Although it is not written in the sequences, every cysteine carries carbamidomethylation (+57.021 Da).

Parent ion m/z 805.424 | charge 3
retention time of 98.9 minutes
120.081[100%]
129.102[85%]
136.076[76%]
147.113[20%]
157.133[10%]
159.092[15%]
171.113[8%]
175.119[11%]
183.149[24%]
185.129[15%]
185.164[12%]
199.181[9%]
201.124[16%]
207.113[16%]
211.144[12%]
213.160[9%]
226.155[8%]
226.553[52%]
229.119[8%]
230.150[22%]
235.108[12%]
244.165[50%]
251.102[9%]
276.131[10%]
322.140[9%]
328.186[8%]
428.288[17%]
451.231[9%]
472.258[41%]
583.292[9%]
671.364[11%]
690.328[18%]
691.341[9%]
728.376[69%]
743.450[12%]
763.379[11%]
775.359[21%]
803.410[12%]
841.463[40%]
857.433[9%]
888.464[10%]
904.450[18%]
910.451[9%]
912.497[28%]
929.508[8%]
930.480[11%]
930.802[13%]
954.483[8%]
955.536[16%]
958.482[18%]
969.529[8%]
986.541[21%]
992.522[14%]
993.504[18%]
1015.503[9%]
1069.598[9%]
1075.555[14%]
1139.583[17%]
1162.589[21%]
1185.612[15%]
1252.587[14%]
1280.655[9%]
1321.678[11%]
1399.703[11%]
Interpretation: TKPLNYFQFLSYALGAQPMPK (99%)
Modified residues: none | Monoisotopic mass: 2413.2504 Da | Backbone bonds with an ion: 11 of 20 | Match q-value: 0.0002 | Protein's organism: Fervidobacterium pennivorans | Order not shown by the fragments: T1-K2, P3-Q8, G15-Q17, P18-M19
Peak labels: 120.081 immonium F, 129.102 y1-H2O, 136.076 immonium Y, 147.113 y1, 157.133 int AL-CO, 171.113 int LG, 183.149 int PL-CO, 185.129 int AL, 201.124 int LS, 207.113 int YA-CO, 211.144 int PL, 226.155 y2-H2O, 230.150 b2, 235.108 int YA, 244.165 y2, 251.102 int SY, 322.140 int SYA, 472.258 y4, 583.292 y5-NH3, 728.376 y7, 763.379 int PLNYFQ, 841.463 y8, 912.497 y9, 992.522 b8, 1075.555 y10, 1139.583 b9, 1162.589 y11

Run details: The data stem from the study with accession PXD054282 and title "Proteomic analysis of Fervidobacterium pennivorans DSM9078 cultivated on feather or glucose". The sample was taken from Fervidobacterium pennivorans DSM 9078. Recorded for this sample: strain: DSM 9078; genome: CP003260. Protease: trypsin. Note that the instrument was Orbitrap Exploris 480.